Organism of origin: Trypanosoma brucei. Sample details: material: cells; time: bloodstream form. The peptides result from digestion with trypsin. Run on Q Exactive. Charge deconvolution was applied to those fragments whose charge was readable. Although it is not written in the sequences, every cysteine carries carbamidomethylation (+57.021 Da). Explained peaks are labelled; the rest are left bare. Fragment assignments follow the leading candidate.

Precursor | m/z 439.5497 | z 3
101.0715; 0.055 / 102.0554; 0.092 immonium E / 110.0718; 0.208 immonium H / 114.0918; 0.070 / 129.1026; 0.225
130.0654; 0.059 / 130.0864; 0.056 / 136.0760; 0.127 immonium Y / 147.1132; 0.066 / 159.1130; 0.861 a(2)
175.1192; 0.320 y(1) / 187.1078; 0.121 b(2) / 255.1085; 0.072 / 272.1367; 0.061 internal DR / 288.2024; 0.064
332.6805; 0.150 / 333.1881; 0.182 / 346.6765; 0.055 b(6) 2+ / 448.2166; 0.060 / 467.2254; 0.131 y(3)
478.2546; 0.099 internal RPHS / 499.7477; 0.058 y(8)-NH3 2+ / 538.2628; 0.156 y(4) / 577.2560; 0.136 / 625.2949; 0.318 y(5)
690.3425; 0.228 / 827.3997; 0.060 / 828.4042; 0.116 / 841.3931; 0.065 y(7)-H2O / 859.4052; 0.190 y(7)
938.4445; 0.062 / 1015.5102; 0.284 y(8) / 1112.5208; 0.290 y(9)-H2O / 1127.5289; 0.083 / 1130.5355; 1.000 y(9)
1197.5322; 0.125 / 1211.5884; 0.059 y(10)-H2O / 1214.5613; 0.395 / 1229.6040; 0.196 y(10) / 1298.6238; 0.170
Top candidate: SVDRPHSAYER
Reliability: almost certain
Other contenders: none found
Elemental formula: C55H85N19O19 | Precursor mass error: +0.3 ppm | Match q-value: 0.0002 | Protein: non-specific serine/threonine protein kinase (10C8.160, Q587H5) | Residues: 486-496 | Order taken from the database: P5-H6, Y9-E10